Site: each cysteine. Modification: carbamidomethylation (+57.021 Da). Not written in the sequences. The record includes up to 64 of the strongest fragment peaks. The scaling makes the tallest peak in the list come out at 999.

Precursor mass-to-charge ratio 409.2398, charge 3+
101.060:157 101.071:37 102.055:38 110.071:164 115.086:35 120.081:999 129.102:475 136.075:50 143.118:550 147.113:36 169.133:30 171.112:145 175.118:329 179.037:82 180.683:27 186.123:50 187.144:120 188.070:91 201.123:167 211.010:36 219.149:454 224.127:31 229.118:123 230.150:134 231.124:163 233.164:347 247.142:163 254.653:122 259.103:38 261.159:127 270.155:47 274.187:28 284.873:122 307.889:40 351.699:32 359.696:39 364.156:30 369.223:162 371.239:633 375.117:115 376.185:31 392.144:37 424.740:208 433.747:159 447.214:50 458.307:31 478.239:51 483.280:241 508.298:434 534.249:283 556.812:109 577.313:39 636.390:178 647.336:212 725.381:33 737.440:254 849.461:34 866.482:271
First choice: IFVETKHPVR (prob. 99%)
Formula: C57H92N16O14
Monoisotopic mass: 1224.6979 Da
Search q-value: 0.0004
Precursor neutral mass: 1224.698 Da
Order not fixed by the main ion series: none
Ions assigned: 175.118 y1, 274.187 y2, 371.239 y3, 186.123 y3^2, 508.298 y4, 254.653 y4^2, 636.390 y5, 737.440 y6, 369.223 y6^2, 866.482 y7, 433.747 y7^2, 483.280 y8^2, 556.812 y9^2, 261.159 b2, 849.461 y7-NH3, 424.740 y7-H2O^2, 233.164 a2, 201.123 internal VE-CO, 219.149 internal FV-CO, 229.118 internal VE, 230.150 internal TK, 247.142 internal FV, 376.185 internal FVE, 102.055 immonium E, 110.071 immonium H, 120.081 immonium F

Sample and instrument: Experimental condition: organism: Mycobacterium smegmatis; material: cell lysate immunoprecipitate; treatment: anti-FLAG pull-down; time: 12 h growth. The proteins underwent trypsin digestion. Fragment spectra were generated by HCD and measured on orbitrap.